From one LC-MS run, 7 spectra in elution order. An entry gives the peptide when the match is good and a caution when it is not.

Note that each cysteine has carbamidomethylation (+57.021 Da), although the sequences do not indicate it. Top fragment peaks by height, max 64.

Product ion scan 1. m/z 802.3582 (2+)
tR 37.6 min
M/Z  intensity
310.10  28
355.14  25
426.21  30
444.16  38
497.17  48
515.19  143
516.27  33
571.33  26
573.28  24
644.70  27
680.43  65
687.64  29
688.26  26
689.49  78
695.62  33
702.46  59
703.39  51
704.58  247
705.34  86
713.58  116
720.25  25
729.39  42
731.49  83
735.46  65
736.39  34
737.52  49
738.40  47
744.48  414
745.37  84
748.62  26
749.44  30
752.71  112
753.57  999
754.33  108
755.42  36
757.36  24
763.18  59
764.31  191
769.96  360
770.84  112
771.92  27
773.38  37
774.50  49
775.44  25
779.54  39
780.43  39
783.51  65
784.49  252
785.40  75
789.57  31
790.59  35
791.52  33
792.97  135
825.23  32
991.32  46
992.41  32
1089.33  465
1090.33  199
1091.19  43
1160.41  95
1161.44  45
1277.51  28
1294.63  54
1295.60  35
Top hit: Y[Phospho]PRPSGSS[Phospho]PALRR (0.90)
Annotation:
426.21,y3-H2O
444.16,y3
515.19,y4
516.27,y4 M+1
720.25,b6-H2O
753.57,parent-H3PO4++
792.97,parent-H2O++
991.32,b9-H3PO4
1089.33,b9
1090.33,b9 M+1
1160.41,b10
1161.44,b10 M+1

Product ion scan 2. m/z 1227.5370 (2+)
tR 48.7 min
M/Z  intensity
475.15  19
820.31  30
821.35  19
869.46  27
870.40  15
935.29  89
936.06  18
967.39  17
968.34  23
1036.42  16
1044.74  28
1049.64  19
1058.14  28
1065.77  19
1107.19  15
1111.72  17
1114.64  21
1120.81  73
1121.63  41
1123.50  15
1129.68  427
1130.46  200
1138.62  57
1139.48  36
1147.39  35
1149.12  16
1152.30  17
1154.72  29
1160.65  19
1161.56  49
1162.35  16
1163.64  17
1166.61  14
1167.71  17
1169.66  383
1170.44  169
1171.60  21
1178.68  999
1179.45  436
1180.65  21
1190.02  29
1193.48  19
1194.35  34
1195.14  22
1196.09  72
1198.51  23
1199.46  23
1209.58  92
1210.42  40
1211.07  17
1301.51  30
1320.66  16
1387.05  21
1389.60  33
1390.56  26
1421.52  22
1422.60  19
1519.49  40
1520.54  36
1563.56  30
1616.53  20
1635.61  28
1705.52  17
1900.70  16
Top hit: LQHTGPADDGATRS[Phospho]PS[Phospho]IDSIQK (0.55); or LQHTGPADDGATRS[Phospho]PSIDS[Phospho]IQK (0.30); or something else (0.15)
The site of the modification is ambiguous.
Annotation, taking the likeliest candidate:
475.15,y4
820.31,b8
821.35,b8 M+1
869.46,y8-H3PO4
935.29,b9
967.39,y8
1036.42,y9-H3PO4
1058.14,y20-H3PO4++
1147.39,b12-NH3
1178.68,parent-H3PO4++
1389.60,b14-H3PO4
1390.56,b14-H3PO4 M+1
1421.52,y13-H3PO4
1422.60,y13-H3PO4 M+1
1519.49,y13
1520.54,y13 M+1

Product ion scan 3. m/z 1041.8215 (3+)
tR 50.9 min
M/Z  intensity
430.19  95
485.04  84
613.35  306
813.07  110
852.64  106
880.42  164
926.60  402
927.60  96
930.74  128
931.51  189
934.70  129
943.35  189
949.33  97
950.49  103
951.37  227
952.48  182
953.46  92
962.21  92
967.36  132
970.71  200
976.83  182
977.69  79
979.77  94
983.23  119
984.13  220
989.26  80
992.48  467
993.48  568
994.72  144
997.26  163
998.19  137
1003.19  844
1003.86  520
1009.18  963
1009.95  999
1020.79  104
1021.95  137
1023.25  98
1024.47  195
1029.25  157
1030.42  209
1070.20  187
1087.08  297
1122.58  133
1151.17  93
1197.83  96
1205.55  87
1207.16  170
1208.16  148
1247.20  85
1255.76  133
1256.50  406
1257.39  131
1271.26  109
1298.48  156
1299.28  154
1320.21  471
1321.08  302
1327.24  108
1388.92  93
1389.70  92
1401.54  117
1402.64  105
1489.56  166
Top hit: KAEAAAAPAVAPGPAQPGHVS[Phospho]PTPATTS[Phospho]PGEK (0.70); or KAEAAAAPAVAPGPAQPGHVS[Phospho]PTPAT[Phospho]TSPGEK (0.10); or KAEAAAAPAVAPGPAQPGHVS[Phospho]PTPATT[Phospho]SPGEK (0.05); or something else (0.15)
The site of the modification is ambiguous.
Annotation, taking the likeliest candidate:
430.19,y4
613.35,b7
880.42,b10
949.33,y9-H2O
951.37,b11
967.36,y9
979.77,b22-H3PO4++ or b21++
989.26,y20-H3PO4++
1009.18,parent-H3PO4+++
1009.95,y19++
1070.20,b23-H2O++
1087.08,y21++
1122.58,y22++
1256.50,y25++
1298.48,b28-H3PO4++
1327.24,y27++
1401.54,b16
1402.64,b16 M+1

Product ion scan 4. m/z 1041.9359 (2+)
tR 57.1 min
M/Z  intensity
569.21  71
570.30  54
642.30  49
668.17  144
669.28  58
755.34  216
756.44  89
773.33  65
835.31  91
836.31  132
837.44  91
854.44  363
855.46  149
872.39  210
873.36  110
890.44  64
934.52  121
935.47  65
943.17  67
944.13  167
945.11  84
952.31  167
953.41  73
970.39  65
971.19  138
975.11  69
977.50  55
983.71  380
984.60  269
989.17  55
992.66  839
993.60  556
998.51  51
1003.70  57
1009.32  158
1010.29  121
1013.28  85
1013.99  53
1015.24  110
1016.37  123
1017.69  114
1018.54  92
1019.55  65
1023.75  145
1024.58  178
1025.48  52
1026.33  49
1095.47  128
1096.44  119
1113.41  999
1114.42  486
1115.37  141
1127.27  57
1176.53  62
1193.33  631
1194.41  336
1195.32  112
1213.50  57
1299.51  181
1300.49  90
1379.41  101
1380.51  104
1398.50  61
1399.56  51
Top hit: T[Phospho]SSESIVSVPASSTSGS[Phospho]PSR (0.20); or TSSES[Phospho]IVSVPASSTSGS[Phospho]PSR (0.10); or TS[Phospho]SESIVSVPASSTSGS[Phospho]PSR (0.10); or TSS[Phospho]ESIVSVPASSTSGS[Phospho]PSR (0.10); or something else (0.50)
The site of the modification is ambiguous.
Annotation, taking the likeliest candidate:
773.33,b8-H3PO4
872.39,b9-H3PO4
873.36,b9-H3PO4 M+1
952.31,b9-H2O
953.41,b9-H2O M+1
970.39,b9
992.66,parent-H3PO4++
998.51,y10-H2O
1016.37,y10
1095.47,y11-H2O
1113.41,y11
1114.42,y11 M+1
1299.51,y13
1380.51,y14-H2O
1398.50,y14
1399.56,y14 M+1

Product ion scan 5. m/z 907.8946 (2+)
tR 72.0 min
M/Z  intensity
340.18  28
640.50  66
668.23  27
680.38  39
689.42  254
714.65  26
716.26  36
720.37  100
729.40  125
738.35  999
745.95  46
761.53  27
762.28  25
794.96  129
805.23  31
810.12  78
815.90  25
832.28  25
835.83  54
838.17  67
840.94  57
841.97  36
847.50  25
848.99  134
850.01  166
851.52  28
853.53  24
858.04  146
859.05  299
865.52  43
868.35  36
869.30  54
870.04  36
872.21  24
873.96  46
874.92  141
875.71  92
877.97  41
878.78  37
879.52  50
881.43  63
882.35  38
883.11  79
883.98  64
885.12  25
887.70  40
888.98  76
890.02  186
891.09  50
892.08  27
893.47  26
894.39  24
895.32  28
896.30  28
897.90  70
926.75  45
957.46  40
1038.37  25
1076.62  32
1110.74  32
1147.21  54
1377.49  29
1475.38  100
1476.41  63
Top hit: LLLPGSSPS[Phospho]S[Phospho]PEDEVK (0.40); or LLLPGSS[Phospho]PSS[Phospho]PEDEVK (0.25); or LLLPGS[Phospho]SPSS[Phospho]PEDEVK (0.15); or something else (0.20)
The site of the modification is ambiguous.
Annotation, taking the likeliest candidate:
340.18,b3
640.50,a7
689.42,y13-H3PO4++
716.26,y6
729.40,y13-H2O++
738.35,y13++
794.96,y14++
851.52,y15++
859.05,parent-H3PO4++
1377.49,y13-H3PO4
1475.38,y13
1476.41,y13 M+1

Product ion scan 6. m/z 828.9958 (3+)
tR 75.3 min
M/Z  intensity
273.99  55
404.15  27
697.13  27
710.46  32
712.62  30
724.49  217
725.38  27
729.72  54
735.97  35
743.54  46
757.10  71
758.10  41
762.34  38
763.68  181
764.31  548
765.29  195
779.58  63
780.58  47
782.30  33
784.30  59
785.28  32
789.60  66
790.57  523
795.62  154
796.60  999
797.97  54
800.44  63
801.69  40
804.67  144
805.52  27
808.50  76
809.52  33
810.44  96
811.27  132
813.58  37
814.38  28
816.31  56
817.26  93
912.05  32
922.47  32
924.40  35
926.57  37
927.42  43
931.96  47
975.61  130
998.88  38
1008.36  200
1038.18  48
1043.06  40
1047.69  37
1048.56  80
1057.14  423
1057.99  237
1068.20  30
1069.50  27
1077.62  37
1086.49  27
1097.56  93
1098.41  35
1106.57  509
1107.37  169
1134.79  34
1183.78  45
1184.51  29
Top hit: SWVYSPLHYSARPAS[Phospho]DGES[Phospho]DT (0.50); or SWVYSPLHYSARPAS[Phospho]DGESDT[Phospho] (0.10); or SWVYSPLHYSARPASDGES[Phospho]DT[Phospho] (0.05); or SWVYS[Phospho]PLHYSARPAS[Phospho]DGESDT (0.05); or something else (0.30)
The site of the modification is ambiguous.
Annotation, taking the likeliest candidate:
273.99,b2
724.49,b12++
764.31,b13-H2O++ or b13-NH3++
796.60,parent-H3PO4+++
808.50,b14++
926.57,y17-H3PO4++
931.96,y16++
975.61,y17++
1008.36,y18-H3PO4++
1038.18,y9
1057.14,y18++
1097.56,y19-H2O++
1106.57,y19++
1134.79,b20-H3PO4++

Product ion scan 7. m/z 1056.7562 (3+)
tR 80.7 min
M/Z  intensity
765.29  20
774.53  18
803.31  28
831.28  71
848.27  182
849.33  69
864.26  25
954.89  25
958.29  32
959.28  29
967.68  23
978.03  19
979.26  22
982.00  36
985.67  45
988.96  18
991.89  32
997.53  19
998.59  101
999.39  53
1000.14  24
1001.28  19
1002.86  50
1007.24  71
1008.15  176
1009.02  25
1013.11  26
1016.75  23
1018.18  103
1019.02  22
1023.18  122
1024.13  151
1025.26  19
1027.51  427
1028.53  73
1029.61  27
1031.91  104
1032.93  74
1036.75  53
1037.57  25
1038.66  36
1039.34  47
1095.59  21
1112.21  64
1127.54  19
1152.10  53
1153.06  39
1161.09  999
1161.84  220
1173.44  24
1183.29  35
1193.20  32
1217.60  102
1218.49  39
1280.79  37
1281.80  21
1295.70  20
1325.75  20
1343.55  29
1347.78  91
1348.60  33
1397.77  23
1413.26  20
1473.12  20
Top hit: NCEAPYIPEVSS[Phospho]PTDTSNFDVDDDCLK (0.70); or NCEAPYIPEVSSPT[Phospho]DTSNFDVDDDCLK (0.05); or NCEAPYIPEVS[Phospho]SPTDTSNFDVDDDCLK (0.05); or NCEAPYIPEVSSPTDTS[Phospho]NFDVDDDCLK (0.05); or something else (0.15)
The site of the modification is ambiguous.
Annotation, taking the likeliest candidate:
765.29,y6
848.27,b7
849.33,b7 M+1
864.26,y7
954.89,y16++
979.26,y8
998.59,y17++
1024.13,parent-H3PO4+++
1161.09,y20++
1173.44,b10
1217.60,y21++
1347.78,y23++

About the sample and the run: The sample was prepared from Mus musculus. The sample: material: hippocampus; time: 9 months of age; extract: TiO2-enriched phosphopeptides. The protease used was trypsin. MS2 spectra: CID, acquired on LTQ Orbitrap Elite. The fragment scans are low resolution (about ±0.5 m/z).